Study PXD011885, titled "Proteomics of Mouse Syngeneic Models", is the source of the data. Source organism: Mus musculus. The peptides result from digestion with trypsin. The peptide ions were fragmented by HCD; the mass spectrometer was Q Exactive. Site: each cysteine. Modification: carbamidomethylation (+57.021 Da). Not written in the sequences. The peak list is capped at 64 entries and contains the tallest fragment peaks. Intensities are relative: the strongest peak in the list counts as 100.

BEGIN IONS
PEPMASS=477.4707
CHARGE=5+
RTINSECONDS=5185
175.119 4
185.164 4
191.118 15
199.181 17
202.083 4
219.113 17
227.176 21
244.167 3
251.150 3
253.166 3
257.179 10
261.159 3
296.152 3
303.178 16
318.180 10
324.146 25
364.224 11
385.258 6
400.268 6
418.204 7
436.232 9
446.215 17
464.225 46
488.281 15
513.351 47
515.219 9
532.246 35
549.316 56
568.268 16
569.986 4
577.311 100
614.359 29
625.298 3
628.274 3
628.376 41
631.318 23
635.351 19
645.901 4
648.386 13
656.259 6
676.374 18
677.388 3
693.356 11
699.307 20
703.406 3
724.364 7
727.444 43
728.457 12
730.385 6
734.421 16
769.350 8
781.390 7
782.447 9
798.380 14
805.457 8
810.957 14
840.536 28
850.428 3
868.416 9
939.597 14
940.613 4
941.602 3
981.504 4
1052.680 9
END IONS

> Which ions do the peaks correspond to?
244.167	y2+
400.268	y3+
513.351	y4+
257.179	y4++
628.376	y5+
727.444	y6+
364.224	y6++
840.536	y7+
939.597	y8+
1052.680	y9+
645.901	y11++
703.406	y12++
782.447	y14++
810.957	y15++
569.986	y16+++
464.225	b4+
577.311	b5+
676.374	b6+
446.215	b4-H2O+
436.232	a4+
549.316	a5+
648.386	a6+
202.083	int SGG
251.150	int HL

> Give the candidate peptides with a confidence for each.
RGYSLVSGGTDTHLVLVDLRPK [almost certain, 99%]
Probable co-eluting peptide: FAVFGLGNK [z=2] - b2+ 219.113, b3+ 318.180, y5+ 488.281, b6+ 635.351, y7+ 734.421, y8+ 805.457